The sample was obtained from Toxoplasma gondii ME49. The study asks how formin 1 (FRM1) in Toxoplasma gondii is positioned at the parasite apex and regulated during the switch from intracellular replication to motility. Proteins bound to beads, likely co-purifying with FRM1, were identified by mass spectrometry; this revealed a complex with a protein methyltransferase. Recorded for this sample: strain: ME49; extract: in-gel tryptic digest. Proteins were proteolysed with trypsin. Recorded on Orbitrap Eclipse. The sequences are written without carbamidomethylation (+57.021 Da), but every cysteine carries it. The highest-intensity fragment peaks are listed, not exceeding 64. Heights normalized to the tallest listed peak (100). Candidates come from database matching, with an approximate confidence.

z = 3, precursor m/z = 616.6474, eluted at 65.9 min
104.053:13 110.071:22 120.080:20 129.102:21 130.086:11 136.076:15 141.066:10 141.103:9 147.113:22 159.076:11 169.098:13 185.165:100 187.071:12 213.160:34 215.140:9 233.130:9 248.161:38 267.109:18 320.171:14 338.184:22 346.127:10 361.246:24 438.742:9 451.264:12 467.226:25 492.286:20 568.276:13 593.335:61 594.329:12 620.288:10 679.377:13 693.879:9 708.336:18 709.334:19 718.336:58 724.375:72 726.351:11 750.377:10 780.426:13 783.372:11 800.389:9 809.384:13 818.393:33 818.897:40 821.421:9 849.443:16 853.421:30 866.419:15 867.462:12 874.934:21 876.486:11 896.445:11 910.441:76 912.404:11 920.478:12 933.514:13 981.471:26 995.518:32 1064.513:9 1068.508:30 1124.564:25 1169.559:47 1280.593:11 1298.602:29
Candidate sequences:
1. VLSLHETSAGEMTMLTK (99%)
Monoisotopic mass: 1846.9169 Da | Precursor error: +1.9 ppm | Matched intensity: 81% | Backbone bonds with an ion: 15 of 16 | Organism: Toxoplasma gondii | Measured neutral mass: 1846.920 Da
Assigned peaks: 104.053: imm(M); 110.071: imm(H); 129.102: y1-H2O; 130.086: y1-NH3; 141.066: int(SA-H2O); 147.113: y1; 159.076: int(SA); 185.165: a2; 187.071: int(GE); 213.160: b2; 215.140: int(LT); 248.161: y2; 267.109: int(HE); 320.171: int(SLH-H2O); 338.184: int(SLH); 361.246: y3; 467.226: int(SLHE); 492.286: y4; 593.335: y5; 679.377: b6; 709.334: y13-H2O^2; 718.336: y13^2; 724.375: y6; 780.426: b7; 809.384: y15-H2O^2; 818.393: y15^2; 818.897: y15^2 13C; 849.443: b8-H2O; 853.421: y7; 866.419: y16-NH3^2; 867.462: b8; 874.934: y16^2; 910.441: y8; 920.478: b9-H2O; 981.471: y9; 995.518: b10; 1068.508: y10; 1124.564: b11; 1169.559: y11; 1280.593: y12-H2O; 1298.602: y12